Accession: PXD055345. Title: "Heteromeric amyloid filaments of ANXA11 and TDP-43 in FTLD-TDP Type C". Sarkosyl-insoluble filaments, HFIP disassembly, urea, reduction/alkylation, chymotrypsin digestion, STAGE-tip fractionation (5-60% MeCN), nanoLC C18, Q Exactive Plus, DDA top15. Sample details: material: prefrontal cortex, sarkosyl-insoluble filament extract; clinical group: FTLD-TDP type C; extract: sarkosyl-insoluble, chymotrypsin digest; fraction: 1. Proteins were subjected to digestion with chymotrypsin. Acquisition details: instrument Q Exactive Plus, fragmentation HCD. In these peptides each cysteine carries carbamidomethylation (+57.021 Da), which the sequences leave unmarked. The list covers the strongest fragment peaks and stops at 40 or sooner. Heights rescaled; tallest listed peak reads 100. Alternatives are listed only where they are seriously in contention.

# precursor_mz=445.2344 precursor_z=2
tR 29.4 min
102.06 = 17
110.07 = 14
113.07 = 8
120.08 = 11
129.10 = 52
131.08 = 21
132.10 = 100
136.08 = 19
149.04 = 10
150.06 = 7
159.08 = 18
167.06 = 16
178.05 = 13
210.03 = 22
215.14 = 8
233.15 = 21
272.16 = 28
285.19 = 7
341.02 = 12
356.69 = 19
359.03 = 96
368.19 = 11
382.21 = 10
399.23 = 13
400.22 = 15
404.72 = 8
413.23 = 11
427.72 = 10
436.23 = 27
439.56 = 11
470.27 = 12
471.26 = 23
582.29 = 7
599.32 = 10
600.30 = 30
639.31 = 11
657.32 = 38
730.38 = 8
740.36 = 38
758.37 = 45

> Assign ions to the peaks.
* 132.10 = y1 +L
* 233.15 = y2 +T
* 285.19 = b3 +KGV
* 400.22 = b4 +D
* 471.26 = b5 +A
* 600.30 = b6 +Q[+0.9840]
* 657.32 = b7 +G
* 758.37 = b8 +T
* 215.14 = y2-H2O
* 272.16 = y3-H2O
* 382.21 = b4-H2O
* 582.29 = b6-H2O
* 639.31 = b7-H2O
* 740.36 = b8-H2O
* 730.38 = a8
* 436.23 = prec-H2O(2+)
* 131.08 = internal-GT-CO
* 159.08 = internal-GT

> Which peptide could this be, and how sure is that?
KGVDAQ[+0.9840]GTL
Estimated confidence: 0.99

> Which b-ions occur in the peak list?
b3, b4, b5, b6, b7 and b8.

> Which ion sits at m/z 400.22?
m/z 400.22 is b4: the first 4 residues (KGVD), charge 1+.

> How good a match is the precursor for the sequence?
theoretical_mz=445.2349; error=-1.1 ppm.

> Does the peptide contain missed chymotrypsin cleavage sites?
No site was missed.